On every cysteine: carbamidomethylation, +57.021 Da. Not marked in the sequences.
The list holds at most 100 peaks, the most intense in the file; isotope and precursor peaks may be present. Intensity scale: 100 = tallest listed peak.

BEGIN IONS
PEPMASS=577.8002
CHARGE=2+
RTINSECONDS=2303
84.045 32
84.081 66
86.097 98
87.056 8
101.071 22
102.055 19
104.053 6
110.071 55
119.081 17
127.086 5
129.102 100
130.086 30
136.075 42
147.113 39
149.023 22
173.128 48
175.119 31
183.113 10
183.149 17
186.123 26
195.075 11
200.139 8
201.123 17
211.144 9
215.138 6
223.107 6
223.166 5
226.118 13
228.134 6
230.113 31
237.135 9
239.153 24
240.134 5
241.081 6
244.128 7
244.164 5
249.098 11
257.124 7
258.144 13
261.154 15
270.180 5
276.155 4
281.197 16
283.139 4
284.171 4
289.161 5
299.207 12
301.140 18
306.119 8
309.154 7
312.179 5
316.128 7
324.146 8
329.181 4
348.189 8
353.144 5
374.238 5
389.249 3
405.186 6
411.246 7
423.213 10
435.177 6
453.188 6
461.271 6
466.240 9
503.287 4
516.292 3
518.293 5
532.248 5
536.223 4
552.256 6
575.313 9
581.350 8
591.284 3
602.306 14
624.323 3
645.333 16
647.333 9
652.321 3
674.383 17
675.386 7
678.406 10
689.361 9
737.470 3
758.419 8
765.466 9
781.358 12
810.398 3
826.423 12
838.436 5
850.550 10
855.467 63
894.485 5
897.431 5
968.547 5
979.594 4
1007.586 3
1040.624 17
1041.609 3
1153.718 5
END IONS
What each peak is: {"147.113": "y1", "261.154": "y2", "374.238": "y3", "503.287": "y4", "689.361": "y5", "826.423": "y6", "230.113": "b2", "329.181": "b3", "466.240": "b4", "652.321": "b5", "781.358": "b6", "129.102": "y1-H2O", "130.086": "y1-NH3", "244.128": "y2-NH3", "624.323": "a5", "423.213": "VHW internal", "435.177": "HWE-H2O internal", "453.188": "HWE internal", "552.256": "VHWE internal", "84.045": "imm(E-H2O)", "84.081": "imm(K-NH3)", "86.097": "imm(L/I)", "87.056": "imm(N)", "101.071": "imm(Q)", "102.055": "imm(E)", "110.071": "imm(H)"}
Best match: TQVHWEINK [99%]
Modifications: none
Elemental formula: C52H79N15O15
Monoisotopic mass: 1153.5880 Da
Species: Schistosoma mansoni
Looks chimeric with: GKLPIINENR (2+), giving y1 175.119, b2 186.123, y2 289.161, b3 299.207, y4 532.248, y5 645.333, y6 758.419, y7 855.467, y8 968.547

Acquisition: Source organism: Schistosoma mansoni. The sample: material: male posterior third (back end); time: adult, 45 days after mouse infection; sex: male. Enzyme: trypsin.